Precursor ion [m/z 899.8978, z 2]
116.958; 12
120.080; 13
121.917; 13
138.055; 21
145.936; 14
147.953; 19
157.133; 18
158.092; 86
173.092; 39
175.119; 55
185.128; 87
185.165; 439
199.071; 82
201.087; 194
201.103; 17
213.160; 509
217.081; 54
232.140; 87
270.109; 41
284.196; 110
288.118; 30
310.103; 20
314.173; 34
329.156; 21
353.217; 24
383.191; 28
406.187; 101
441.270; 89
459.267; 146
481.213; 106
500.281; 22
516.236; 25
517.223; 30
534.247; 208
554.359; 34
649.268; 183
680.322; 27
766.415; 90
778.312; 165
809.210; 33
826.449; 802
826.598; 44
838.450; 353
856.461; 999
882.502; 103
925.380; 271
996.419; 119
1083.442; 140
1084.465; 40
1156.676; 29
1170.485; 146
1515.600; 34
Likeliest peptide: VLAESESSAFEDQC[+71.0371]GR
Est. probability: 0.90
Could also be: -
PTMs: propionamide on C14
Elemental formula: C73H115N21O30S
Precursor mass error: -1.6 ppm
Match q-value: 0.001
Measured neutral mass: 1797.781 Da
Order taken from the database: V1-L2, E4-E6
What each peak is: 120.080 [imm F], 157.133 [int(LA-CO)], 158.092 [y1-NH3+], 173.092 [int(AE-CO)], 175.119 [y1+], 185.128 [int(LA)], 185.165 [a2+], 199.071 [int(ES-H2O)], 201.087 [int(AE)], 213.160 [b2+], 217.081 [int(ES)], 232.140 [y2+], 270.109 [int(AES-H2O)], 284.196 [b3+], 288.118 [int(AES)], 314.173 [int(LAE)], 406.187 [y3+], 516.236 [y4-H2O+], 517.223 [y4-NH3+], 534.247 [y4+], 649.268 [y5+], 778.312 [y6+], 925.380 [y7+], 996.419 [y8+], 1083.442 [y9+], 1170.485 [y10+], 1515.600 [y13+]

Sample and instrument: Material from Arabidopsis thaliana was analysed. Conditions of this sample: material: seedlings, 3 days old; strain: Col-0; genotype: pACTIN2::FLAG-eL18y transgenic; extract: anti-FLAG immunoprecipitate; method: in-gel digest, nanoLC-MS/MS Q Exactive. The digestion used trypsin. Precursors were fragmented using HCD.